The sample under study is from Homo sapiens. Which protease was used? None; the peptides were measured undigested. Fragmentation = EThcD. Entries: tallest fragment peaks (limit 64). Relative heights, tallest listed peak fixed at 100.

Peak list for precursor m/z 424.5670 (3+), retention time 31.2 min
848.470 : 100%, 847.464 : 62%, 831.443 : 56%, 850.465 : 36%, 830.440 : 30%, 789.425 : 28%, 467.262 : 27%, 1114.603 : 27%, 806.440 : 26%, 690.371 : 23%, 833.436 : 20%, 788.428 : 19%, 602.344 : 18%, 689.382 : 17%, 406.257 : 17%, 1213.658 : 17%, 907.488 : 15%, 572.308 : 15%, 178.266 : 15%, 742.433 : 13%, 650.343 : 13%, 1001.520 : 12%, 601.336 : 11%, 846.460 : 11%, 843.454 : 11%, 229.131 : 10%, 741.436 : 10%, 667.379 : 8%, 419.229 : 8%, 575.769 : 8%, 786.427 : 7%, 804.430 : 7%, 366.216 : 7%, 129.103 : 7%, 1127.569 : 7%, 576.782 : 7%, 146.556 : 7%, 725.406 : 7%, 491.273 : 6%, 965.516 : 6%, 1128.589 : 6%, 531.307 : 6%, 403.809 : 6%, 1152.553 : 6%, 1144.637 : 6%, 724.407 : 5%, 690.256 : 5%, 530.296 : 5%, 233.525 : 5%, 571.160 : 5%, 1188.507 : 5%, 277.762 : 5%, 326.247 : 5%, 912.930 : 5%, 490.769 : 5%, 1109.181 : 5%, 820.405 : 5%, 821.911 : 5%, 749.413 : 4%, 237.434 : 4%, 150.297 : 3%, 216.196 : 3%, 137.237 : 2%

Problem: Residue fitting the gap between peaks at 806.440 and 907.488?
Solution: Taking the difference yields 101.048, in agreement with threonine (T), residue mass 101.048.

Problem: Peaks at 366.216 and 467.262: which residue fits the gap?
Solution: A difference of 101.046 is observed; it matches threonine (T), residue mass 101.048.

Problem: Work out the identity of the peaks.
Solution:
490.769  y9++
572.308  y10++ +Y
650.343  z6
806.440  z7 +R
907.488  z8 +T
1127.569  z10 +YG
366.216  c3 +KYG
467.262  c4 +T
786.427  c6 +RY
843.454  c7 +G
1001.520  c9 +AS
1114.603  c10 +L
965.516  z9+H
1128.589  z10+H

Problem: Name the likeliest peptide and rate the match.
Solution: KYGTRYGASLR
Confidence: 99%

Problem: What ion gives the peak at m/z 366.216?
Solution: Assignment for m/z 366.216: c3, i.e. the first 3 residues (KYG), charge 1+.

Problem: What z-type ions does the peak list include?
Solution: z6, z7, z8 and z10.

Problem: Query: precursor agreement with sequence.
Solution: The calculated m/z is 424.5667, so the error is +0.7 ppm.